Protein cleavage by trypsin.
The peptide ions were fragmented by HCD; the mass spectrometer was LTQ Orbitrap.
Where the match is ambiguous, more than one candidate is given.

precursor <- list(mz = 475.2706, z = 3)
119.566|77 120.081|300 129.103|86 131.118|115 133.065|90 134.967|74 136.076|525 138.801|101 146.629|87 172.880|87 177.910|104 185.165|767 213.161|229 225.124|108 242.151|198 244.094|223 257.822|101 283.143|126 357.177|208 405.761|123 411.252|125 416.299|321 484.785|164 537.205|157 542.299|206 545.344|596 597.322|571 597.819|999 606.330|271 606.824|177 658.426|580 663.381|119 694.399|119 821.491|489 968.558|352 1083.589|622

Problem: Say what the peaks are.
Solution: y3 +LRK at 416.299 | y4 +E at 545.344 | y5 +L at 658.426 | y6 +Y at 821.491 | y6(2+) at 411.252 | y7 +F at 968.558 | y7(2+) at 484.785 | y8 +D at 1083.589 | y8(2+) at 542.299 | y9(2+) +Q at 606.330 | b2 +VL at 213.161 | y1-H2O at 129.103 | y9-H2O(2+) at 597.322 | y9-NH3(2+) at 597.819 | a2 at 185.165 | internal LQ at 242.151 | internal QD at 244.094 | internal LQD at 357.177 | imm(F) at 120.081 | imm(Y) at 136.076

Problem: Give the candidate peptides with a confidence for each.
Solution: VLQDFYLELRK
How sure: secure

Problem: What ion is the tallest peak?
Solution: Peak m/z 597.819 -> y9-NH3(2+): the last 9 residues (QDFYLELRK), charge 2+ after loss of ammonia.